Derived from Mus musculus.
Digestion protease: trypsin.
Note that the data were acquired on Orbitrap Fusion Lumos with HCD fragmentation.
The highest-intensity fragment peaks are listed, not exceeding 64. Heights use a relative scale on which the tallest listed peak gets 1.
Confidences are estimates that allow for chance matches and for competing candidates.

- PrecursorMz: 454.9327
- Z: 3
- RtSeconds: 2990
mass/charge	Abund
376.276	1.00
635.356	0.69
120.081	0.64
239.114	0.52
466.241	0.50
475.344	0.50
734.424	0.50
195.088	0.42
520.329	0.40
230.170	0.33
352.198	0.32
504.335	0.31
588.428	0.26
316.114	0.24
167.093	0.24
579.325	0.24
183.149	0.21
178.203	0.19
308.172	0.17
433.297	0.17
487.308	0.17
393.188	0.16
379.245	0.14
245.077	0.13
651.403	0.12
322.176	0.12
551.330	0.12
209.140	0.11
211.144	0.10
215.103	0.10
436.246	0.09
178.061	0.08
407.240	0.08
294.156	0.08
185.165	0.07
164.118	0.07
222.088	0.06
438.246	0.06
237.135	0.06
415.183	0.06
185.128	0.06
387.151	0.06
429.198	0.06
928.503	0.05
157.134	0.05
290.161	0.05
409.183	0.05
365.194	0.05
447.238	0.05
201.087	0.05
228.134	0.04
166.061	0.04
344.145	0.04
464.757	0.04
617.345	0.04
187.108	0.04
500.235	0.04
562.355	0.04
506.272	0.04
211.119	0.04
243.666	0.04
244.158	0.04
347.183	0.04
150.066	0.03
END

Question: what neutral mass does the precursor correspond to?
1361.776 Da; that is (m/z − 1.00728) times 3.

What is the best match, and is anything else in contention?
1. VDEAIALFQK[TMT6plex] (99%)

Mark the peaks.
376.276,y1
120.081,imm(F)
230.170,intact tag
504.335,y2
316.114,DEA internal
487.308,y2-NH3
651.403,y3
215.103,b2
415.183,b4
429.198,DEAI internal
344.145,b3
187.108,a2
244.158,y2-NH3²⁺

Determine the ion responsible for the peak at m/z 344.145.
The identity of the m/z 344.145 peak is b3: the first 3 residues (VDE), charge 1+.